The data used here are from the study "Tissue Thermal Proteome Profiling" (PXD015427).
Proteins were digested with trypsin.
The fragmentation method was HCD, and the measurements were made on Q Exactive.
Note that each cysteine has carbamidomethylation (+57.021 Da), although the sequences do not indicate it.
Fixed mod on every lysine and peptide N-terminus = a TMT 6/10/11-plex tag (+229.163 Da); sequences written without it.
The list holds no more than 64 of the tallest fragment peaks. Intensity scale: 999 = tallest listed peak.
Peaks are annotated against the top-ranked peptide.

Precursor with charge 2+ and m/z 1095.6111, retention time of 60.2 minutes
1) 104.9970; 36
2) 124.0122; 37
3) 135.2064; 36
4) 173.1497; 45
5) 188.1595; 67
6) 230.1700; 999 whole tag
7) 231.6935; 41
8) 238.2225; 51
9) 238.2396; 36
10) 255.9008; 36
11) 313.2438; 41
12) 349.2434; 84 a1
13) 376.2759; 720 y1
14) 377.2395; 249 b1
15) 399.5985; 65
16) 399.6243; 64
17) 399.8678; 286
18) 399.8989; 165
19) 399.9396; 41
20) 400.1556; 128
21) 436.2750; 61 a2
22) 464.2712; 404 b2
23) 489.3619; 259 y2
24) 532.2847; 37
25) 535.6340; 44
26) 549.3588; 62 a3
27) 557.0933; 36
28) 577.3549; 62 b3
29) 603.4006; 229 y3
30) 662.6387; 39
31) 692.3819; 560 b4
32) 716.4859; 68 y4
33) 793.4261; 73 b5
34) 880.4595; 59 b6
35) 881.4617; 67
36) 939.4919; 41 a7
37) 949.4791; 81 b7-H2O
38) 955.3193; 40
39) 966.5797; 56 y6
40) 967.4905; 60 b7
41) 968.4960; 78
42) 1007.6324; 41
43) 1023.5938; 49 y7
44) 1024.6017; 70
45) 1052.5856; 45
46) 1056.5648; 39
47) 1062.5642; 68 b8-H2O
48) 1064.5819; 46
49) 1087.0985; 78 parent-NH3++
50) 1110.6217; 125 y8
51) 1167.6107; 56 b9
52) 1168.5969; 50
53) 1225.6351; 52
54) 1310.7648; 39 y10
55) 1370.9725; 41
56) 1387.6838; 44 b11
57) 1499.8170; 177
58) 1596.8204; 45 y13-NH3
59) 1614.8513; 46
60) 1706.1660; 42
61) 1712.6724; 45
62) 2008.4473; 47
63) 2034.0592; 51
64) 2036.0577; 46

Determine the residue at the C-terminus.
The residue is lysine (K).

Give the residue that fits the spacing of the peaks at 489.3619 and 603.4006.
For a gap of 114.0387, the match is asparagine (N), with residue mass 114.0429.

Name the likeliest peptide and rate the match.
1) FSIDTSSISGYSLNIK (confidence 99%)

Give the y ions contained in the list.
y1, y2, y3, y4, y6, y7, y8 and y10.

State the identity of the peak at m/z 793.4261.
Peak m/z 793.4261 -> b5: the first 5 residues (FSIDT), charge 1+.

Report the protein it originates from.
Murinoglobulin-1 (Mug1, Q03626), residues 405 to 420 (other genes whose proteins hold it: 1).